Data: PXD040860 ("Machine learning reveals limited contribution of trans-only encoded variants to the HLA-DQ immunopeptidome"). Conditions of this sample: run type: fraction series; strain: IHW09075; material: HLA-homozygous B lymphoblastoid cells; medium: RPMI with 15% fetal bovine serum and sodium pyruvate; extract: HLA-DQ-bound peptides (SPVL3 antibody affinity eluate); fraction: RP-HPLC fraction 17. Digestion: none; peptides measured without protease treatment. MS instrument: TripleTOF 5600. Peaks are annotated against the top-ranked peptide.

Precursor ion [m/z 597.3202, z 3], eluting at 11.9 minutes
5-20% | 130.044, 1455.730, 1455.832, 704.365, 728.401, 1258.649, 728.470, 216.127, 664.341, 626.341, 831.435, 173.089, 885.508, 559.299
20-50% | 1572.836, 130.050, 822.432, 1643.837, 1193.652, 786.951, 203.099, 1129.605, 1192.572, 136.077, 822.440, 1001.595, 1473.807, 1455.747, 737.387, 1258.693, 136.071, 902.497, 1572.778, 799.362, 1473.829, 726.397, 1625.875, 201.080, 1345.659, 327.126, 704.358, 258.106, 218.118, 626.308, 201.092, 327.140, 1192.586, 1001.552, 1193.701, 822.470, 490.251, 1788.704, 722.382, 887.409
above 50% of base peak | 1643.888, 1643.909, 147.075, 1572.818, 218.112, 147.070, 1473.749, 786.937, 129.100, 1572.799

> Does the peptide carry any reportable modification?
Negative.

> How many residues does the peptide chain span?
17 residues.

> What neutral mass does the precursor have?
1788.939 Da, the result of (m/z minus 1.00728) times 3.

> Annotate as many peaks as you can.
y1 147.075 | y2 218.112 | y16^2 831.435 | b7 728.401 | b9 902.497 | b10 1001.552 | b11 1129.605 | b12 1258.649 | b13 1345.659 | b14 1473.749 | b14^2 737.387 | b15 1572.818 | b15^2 786.937 | b16 1643.837 | b16^2 822.432 | y1-NH3 130.050 | y2-NH3 201.092 | b13-H2O^2 664.341 | b14-H2O 1455.747 | b16-H2O 1625.875

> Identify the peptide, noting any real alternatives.
#1 KTAKDALSSVQESQVAQ, 99%